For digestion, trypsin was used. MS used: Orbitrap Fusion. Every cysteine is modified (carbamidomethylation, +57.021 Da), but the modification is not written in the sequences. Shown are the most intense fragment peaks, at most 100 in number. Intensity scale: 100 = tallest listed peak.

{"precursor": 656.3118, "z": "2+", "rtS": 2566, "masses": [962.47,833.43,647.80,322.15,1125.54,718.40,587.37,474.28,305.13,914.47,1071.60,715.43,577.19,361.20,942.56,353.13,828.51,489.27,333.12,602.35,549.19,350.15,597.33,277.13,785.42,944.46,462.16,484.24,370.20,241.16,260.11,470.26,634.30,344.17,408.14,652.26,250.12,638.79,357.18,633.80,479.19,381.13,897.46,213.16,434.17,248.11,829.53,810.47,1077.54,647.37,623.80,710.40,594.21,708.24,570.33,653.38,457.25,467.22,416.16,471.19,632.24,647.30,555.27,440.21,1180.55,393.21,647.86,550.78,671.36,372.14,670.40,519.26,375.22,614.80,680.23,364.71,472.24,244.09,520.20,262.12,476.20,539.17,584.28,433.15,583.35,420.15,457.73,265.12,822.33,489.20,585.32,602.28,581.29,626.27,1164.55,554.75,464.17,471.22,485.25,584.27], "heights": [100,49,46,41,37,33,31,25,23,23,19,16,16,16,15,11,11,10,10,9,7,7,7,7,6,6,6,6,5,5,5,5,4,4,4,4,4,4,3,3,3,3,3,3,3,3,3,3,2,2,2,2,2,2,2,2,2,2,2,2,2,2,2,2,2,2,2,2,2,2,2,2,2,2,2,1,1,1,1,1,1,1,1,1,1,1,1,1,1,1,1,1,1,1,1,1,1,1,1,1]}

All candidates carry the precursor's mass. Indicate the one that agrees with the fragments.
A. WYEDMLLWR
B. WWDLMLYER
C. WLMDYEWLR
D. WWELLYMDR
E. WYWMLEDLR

It is A, WYEDMLLWR. Totals of matched b and y ions: 10 for A, 1 for B, 2 for C, 1 for D and 3 for E.

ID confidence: 0.99
Identified fragments: a_2 at 322.15, y_2-NH3 at 344.17, b_2 at 350.15, y_2 at 361.20, internal YED at 408.14, y_3-NH3 at 457.25, y_3 at 474.28, b_3 at 479.19, internal EDML at 489.20, y_8-NH3^2 at 554.75, y_4-NH3 at 570.33, y_4 at 587.37, b_4 at 594.21, p-NH3^2 at 647.80, y_5 at 718.40, y_6 at 833.43, y_7-H2O at 944.46, y_7 at 962.47, y_8 at 1125.54